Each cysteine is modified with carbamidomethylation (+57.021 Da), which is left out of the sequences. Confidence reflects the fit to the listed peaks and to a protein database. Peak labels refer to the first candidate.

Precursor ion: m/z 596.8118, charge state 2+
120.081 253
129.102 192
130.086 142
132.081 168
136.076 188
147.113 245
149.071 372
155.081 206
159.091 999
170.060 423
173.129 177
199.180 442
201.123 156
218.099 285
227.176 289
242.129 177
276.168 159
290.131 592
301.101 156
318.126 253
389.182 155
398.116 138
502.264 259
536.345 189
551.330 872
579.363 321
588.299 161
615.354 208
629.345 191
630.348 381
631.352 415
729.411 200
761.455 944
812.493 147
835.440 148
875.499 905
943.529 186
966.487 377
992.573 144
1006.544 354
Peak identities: 129.102 is y1-H2O, 130.086 is y1-NH3, 136.076 is immonium Y, 147.113 is y1, 159.091 is immonium W, 290.131 is a2, 318.126 is b2, 389.182 is int PQY, 502.264 is int PQYL, 536.345 is y4, 588.299 is precursor-NH3²⁺, 615.354 is int PQYLI, 761.455 is y6, 875.499 is y7, 1006.544 is y8
Suggested sequence: WMNPQYLIK
Chance of being right: 99%
Molecular formula: C57H85N13O13S
Precursor mass error: -1.7 ppm
Share of listed intensity explained: 46%
Source protein: Calpain-2 catalytic subunit (CAPN2, P17655)
Residues: 382-390
Species: Homo sapiens
Precursor neutral mass: 1191.609 Da
Residues the ladder does not order: P4-Q5, Y6-I8

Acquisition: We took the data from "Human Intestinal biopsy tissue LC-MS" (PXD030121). Origin (species): Homo sapiens. Recorded for this sample: material: colon biopsy tissue; clinical group: severe ulcerative colitis; treatment: none (no infliximab history). The protease here was trypsin. Mass spectrometer: Orbitrap Exploris 480. Fragmentation method: HCD.